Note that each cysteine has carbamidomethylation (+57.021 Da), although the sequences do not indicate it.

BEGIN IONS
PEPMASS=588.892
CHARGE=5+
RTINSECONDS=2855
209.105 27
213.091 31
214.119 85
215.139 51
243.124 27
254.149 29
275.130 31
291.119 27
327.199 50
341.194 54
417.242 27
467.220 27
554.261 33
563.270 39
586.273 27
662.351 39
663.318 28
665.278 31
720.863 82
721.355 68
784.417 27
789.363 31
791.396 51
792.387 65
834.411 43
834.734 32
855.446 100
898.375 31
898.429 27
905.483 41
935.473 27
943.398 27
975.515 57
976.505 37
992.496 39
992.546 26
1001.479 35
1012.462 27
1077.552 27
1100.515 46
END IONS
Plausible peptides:
1. NVIIWGNHSSTQYPDVHHAMVNVHGK [fairly high, 90%]
Mods: none
Calculated monoisotopic mass: 2939.4249 Da
Explained intensity: 33%
Cleavages seen: 8 of 25
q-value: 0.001
Assigned peaks:
- y8, 855.446
- b2, 214.119
- y13²⁺, 720.863
- y3, 341.194
- b3, 327.199
- b22³⁺, 834.411
- y9, 992.496
- y12-H2O²⁺, 663.318
- internal PDVHH, 586.273
- y7, 784.417

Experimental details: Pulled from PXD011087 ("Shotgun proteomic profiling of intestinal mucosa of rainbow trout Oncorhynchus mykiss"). Biological source: Oncorhynchus mykiss. Sample conditions: material: posterior intestinal mucosa; treatment: Yersinia ruckeri biotype 2 (A7959-11) bath exposure; time: 3 days post exposure; extract: FASP tryptic digest. Protease used: trypsin. Data acquired on TripleTOF 5600.